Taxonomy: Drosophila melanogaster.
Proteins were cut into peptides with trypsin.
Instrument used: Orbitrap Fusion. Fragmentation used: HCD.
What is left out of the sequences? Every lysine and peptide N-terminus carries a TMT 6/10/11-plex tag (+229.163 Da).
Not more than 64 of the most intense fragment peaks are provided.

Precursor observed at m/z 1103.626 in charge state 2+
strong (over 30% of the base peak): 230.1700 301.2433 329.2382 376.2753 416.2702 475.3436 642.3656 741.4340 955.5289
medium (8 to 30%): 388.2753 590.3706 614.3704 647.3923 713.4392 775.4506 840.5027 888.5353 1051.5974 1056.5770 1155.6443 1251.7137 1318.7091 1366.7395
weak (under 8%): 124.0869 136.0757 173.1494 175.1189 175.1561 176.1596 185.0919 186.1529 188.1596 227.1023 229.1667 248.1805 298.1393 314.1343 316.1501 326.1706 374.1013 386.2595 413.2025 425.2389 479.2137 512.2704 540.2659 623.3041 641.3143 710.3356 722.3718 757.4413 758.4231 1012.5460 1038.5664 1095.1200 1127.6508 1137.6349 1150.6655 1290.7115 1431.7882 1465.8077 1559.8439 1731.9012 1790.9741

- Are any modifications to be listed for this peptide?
  No modifications to list.

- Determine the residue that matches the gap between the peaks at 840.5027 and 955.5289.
  Subtraction gives 115.0262, which matches the residue mass of aspartate (D) (115.0269).

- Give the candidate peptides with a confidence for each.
  1) VSPEVVDTVYIQGDVK [high, 99%]

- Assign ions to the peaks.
  y1 = 376.28, y2 = 475.34, y3 = 590.37, y4 = 647.39, y5 = 775.45, y6 = 888.54, y7 = 1051.60, y8 = 1150.67, y9 = 1251.71, y10 = 1366.74, y11 = 1465.81, y14 = 1790.97, b1 = 329.24, b2 = 416.27, b4 = 642.37, b5 = 741.43, b6 = 840.50, b7 = 955.53, b8 = 1056.58, b9 = 1155.64, b10 = 1318.71, b11 = 1431.79, b12 = 1559.84, b14 = 1731.90, y5-H2O = 757.44, y5-NH3 = 758.42, b8-H2O = 1038.57, b9-H2O = 1137.63, a1 = 301.24, a2 = 388.28, a4 = 614.37, a5 = 713.44, a9 = 1127.65, a10 = 1290.71, internal SP = 185.09, internal PE = 227.10, internal VDT-H2O = 298.14, internal SPE = 314.13, internal VDT = 316.15, internal PEV = 326.17, internal SPEV = 413.20, internal PEVV = 425.24, internal DTVY = 479.21, internal PEVVD = 540.27, internal PEVVDT = 641.31, imm Y = 136.08, tag ion = 230.17

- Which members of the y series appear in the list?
  y1, y2, y3, y4, y5, y6, y7, y8, y9, y10, y11 and y14.

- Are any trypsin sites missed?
  No.

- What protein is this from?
  Galectin (galectin, Q9VPI6), residues 460 to 475; it is shared, with other genes numbering 1.

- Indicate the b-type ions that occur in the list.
  b1, b2, b4, b5, b6, b7, b8, b9, b10, b11, b12 and b14.